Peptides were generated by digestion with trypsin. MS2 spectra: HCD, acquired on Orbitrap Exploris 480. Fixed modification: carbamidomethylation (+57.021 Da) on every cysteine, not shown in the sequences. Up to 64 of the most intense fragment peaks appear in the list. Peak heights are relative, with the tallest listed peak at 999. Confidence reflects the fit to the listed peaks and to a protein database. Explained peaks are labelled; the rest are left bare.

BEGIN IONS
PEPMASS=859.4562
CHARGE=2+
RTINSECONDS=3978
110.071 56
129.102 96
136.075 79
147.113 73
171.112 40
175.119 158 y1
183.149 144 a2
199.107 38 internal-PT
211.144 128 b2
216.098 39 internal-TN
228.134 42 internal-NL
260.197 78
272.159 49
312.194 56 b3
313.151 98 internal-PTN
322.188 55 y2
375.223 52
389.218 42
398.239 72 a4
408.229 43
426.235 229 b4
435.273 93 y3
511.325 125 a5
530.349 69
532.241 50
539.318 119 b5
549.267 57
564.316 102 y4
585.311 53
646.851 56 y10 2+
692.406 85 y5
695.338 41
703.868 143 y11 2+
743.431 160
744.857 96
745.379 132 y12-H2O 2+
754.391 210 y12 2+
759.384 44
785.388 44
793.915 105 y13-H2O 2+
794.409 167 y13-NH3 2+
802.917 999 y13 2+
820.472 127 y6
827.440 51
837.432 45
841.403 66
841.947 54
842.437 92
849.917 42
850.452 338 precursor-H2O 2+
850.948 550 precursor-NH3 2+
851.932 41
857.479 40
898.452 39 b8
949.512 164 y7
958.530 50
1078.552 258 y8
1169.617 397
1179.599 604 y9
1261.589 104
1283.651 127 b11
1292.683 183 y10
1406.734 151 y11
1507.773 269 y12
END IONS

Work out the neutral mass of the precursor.
Using (m/z − 1.00728) × 2, the mass is 1716.898 Da.

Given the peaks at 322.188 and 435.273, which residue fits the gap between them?
The interval measures 113.085 and matches leucine or isoleucine (L/I), residue mass 113.084.

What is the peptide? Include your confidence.
LPTNLTEEQKELFR
Conf.: 99%
Further peaks fit a co-eluting peptide: IGTYNPNTNPATVDLK (2+, m/z 859.44): y1 147.113, b2 171.112, y2 260.197, b3 272.159, y3 375.223, b5 549.267, y7 743.431, y11 1169.617